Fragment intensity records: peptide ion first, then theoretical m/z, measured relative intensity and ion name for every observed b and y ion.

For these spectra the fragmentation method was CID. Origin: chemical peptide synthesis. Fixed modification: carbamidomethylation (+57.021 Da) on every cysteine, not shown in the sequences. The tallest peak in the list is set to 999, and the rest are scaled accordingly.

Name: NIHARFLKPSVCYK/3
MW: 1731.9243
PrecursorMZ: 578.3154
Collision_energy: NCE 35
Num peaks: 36
155.592 1 y2++
183.100 7 b3++
228.134 19 b2+
285.141 3 y4++
296.669 10 b5++
310.176 16 y2+
328.657 3 y5++
365.193 26 b3+
370.204 27 b6++
377.184 298 y6++
426.746 59 b7++
436.230 15 b4+
441.231 28 y7++
470.207 26 y3+
490.793 156 b8++
539.319 28 b9++
569.275 137 y4+
582.835 2 b10++
592.331 13 b5+
632.370 11 b11++
649.358 61 y10++
656.307 47 y5+
684.876 81 y11++
712.385 17 b12++
739.400 29 b6+
753.360 999 y6+
753.406 999 y12++
793.917 33 b13++
809.948 24 y13++
852.484 101 b7+
881.455 32 y7+
980.579 74 b8+
994.539 5 y8+
1077.632 1 b9+
1141.607 2 y9+
1297.708 1 y10+

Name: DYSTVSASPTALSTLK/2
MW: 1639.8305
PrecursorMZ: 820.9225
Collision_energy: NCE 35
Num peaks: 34
260.197 11 y2+
279.098 31 b2+
361.245 12 y3+
366.130 23 b3+
448.277 69 y4+
459.269 5 y9++
467.177 12 b4+
494.787 2 y10++
538.303 23 y11++
561.361 35 y5+
566.246 184 b5+
587.838 7 y12++
632.398 22 y6+
638.361 13 y13++
653.278 65 b6+
681.877 61 y14++
724.315 138 b7+
733.445 20 y7+
763.409 31 y15++
811.347 348 b8+
830.498 434 y8+
908.400 6 b9+
917.530 673 y9+
988.567 246 y10+
1009.447 14 b10+
1075.599 999 y11+
1080.484 12 b11+
1174.668 116 y12+
1193.568 63 b12+
1275.715 27 y13+
1280.600 11 b13+
1362.747 13 y14+
1381.648 6 b14+
1494.732 39 b15+

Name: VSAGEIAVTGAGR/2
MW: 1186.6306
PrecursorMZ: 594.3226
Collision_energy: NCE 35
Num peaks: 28
175.119 12 y1+
187.108 23 b2+
232.140 81 y2+
258.145 30 b3+
303.178 77 y3+
315.166 20 b4+
316.180 4 y7++
360.199 581 y4+
437.243 5 y9++
444.209 151 b5+
461.247 707 y5+
465.754 5 y10++
501.272 162 y11++
544.788 67 y12++
557.293 318 b6+
560.315 589 y6+
628.330 250 b7+
631.352 999 y7+
727.398 290 b8+
744.436 603 y8+
828.446 172 b9+
873.479 97 y9+
885.468 50 b10+
930.500 191 y10+
956.505 84 b11+
1001.537 151 y11+
1013.526 31 b12+
1088.569 26 y12+

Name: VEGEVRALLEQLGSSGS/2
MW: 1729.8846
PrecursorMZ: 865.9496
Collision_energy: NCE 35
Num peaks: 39
250.103 7 y3+
286.140 10 b3+
337.135 43 y4+
394.157 139 y5+
415.182 30 b4+
484.282 23 b9++
507.241 295 y6+
514.251 25 b5+
548.803 17 b10++
609.328 8 y12++
612.833 81 b11++
635.299 400 y7+
658.862 6 y13++
669.375 64 b12++
670.352 215 b6+
697.886 124 b13++
723.383 21 y14++
741.389 468 b7+
741.402 468 b14++
751.894 150 y15++
764.342 492 y8+
784.918 308 b15++
813.428 358 b16++
816.415 26 y16++
854.473 652 b8+
877.426 148 y9+
967.557 999 b9+
990.510 74 y10+
1061.547 91 y11+
1096.600 809 b10+
1217.648 142 y12+
1224.658 570 b11+
1316.717 84 y13+
1337.742 854 b12+
1394.764 211 b13+
1445.759 4 y14+
1481.796 65 b14+
1502.781 35 y15+
1568.828 3 b15+

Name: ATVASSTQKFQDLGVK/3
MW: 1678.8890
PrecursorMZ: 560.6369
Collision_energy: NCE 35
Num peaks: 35
173.092 33 b2+
208.647 1 y4++
246.181 1 y2+
272.160 22 b3+
303.203 4 y3+
330.190 5 y6++
343.198 40 b4+
403.724 5 y7++
416.287 36 y4+
430.230 15 b5+
437.735 9 b9++
467.771 13 y8++
511.269 17 b10++
517.262 15 b6+
531.314 40 y5+
531.801 40 y9++
575.299 7 b11++
582.325 49 y10++
618.309 5 b7+
625.841 124 y11++
632.812 20 b12++
659.372 45 y6+
669.357 239 y12++
689.354 7 b13++
704.875 750 y13++
717.865 10 b14++
746.368 35 b8+
754.409 999 y14++
767.399 22 b15++
804.933 23 y15++
806.441 25 y7+
874.463 8 b9+
934.536 2 y8+
1021.531 4 b10+
1264.617 1 b12+

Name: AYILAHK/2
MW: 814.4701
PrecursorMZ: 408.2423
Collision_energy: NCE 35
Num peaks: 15
147.113 81 y1+
234.650 17 y4++
235.108 404 b2+
284.172 53 y2+
291.192 125 y5++
335.190 17 b6++
348.192 171 b3+
355.209 208 y3+
372.724 284 y6++
461.276 43 b4+
468.293 519 y4+
532.313 18 b5+
581.377 999 y5+
669.372 151 b6+
744.440 31 y6+

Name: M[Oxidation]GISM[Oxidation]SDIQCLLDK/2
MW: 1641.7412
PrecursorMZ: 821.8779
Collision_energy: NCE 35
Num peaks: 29
262.140 101 y2+
318.148 310 b3+
375.224 182 y3+
405.180 38 b4+
445.244 11 y7++
488.308 154 y4+
546.274 11 y9++
552.216 58 b5+
619.791 44 y10++
639.248 34 b6+
648.339 328 y5+
663.307 83 y11++
719.849 101 y12++
748.360 22 y13++
754.275 145 b7+
776.397 368 y6+
867.359 112 b8+
889.481 198 y7+
995.417 138 b9+
1004.508 193 y8+
1091.540 522 y9+
1155.448 82 b10+
1238.576 221 y10+
1268.532 99 b11+
1325.608 999 y11+
1381.616 125 b12+
1438.692 34 y12+
1495.713 48 y13+
1496.643 126 b13+

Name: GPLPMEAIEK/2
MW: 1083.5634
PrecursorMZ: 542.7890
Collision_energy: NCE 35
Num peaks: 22
147.113 1 y1+
155.081 18 b2+
268.166 172 b3+
276.155 8 y2+
295.163 1 y5++
360.683 2 y6++
365.218 7 b4+
389.239 6 y3+
409.210 164 y7++
460.277 19 y4+
465.752 120 y8++
496.259 9 b5+
514.278 15 y9++
589.319 16 y5+
625.301 11 b6+
696.339 5 b7+
720.360 33 y6+
809.423 15 b8+
817.412 999 y7+
930.496 62 y8+
938.465 17 b9+
1027.549 1 y9+

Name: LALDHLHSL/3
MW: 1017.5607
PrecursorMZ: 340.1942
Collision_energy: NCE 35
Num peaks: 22
110.071 2 imm. H
132.102 6 y1+
185.128 101 b2+
219.134 32 y2+
235.142 1 y4++
275.653 9 b5++
298.213 2 b3+
303.672 39 y5++
332.195 1 b6++
356.193 5 y3+
361.185 39 y6++
400.724 48 b7++
413.239 4 b4+
417.727 779 y7++
444.240 245 b8++
453.246 999 y8++
469.277 13 y4+
550.298 3 b5+
606.336 8 y5+
663.382 1 b6+
721.363 7 y6+
834.447 1 y7+

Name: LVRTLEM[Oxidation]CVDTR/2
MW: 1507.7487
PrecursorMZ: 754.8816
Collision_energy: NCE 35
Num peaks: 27
213.160 2 b2+
276.167 807 y2+
369.261 31 b3+
391.194 21 y3+
399.168 2 y6++
430.239 3 b7++
470.309 12 b4+
490.262 10 y4+
510.254 9 b8++
520.231 8 y8++
583.393 23 b5+
617.302 13 b10++
648.805 10 y10++
650.293 24 y5+
667.826 12 b11++
698.340 27 y11++
712.435 168 b6+
797.328 77 y6+
859.471 14 b7+
926.371 21 y7+
1019.501 6 b8+
1039.455 15 y8+
1118.570 24 b9+
1140.502 30 y9+
1233.597 999 b10+
1296.604 1 y10+
1334.644 13 b11+

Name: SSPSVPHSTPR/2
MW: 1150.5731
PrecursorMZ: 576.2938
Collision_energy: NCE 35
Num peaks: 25
175.071 4 b2+
175.119 4 y1+
272.124 18 b3+
272.172 18 y2+
299.159 7 y5++
347.685 24 y6++
359.156 13 b4+
373.219 18 y3+
397.219 12 y7++
458.225 64 b5+
460.251 35 y4+
489.238 999 b10++
489.262 999 y9++
532.778 30 y10++
555.277 9 b6+
597.310 15 y5+
692.336 15 b7+
694.363 766 y6+
779.368 13 b8+
793.432 27 y7+
880.416 43 b9+
880.464 43 y8+
977.469 29 b10+
977.516 29 y9+
1064.548 1 y10+

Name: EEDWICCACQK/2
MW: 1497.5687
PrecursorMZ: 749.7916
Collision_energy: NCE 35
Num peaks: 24
259.092 12 b2+
275.171 18 y2+
333.639 1 y5++
374.119 19 b3+
413.654 11 y6++
435.202 119 y3+
470.196 9 y7++
506.239 103 y4+
560.199 60 b4+
563.236 33 y8++
620.749 46 y9++
666.270 253 y5+
673.283 134 b5+
685.270 20 y10++
826.300 999 y6+
833.313 39 b6+
939.385 353 y7+
993.344 22 b7+
1064.381 47 b8+
1125.464 58 y8+
1224.412 20 b9+
1240.491 52 y9+
1352.470 26 b10+
1369.533 1 y10+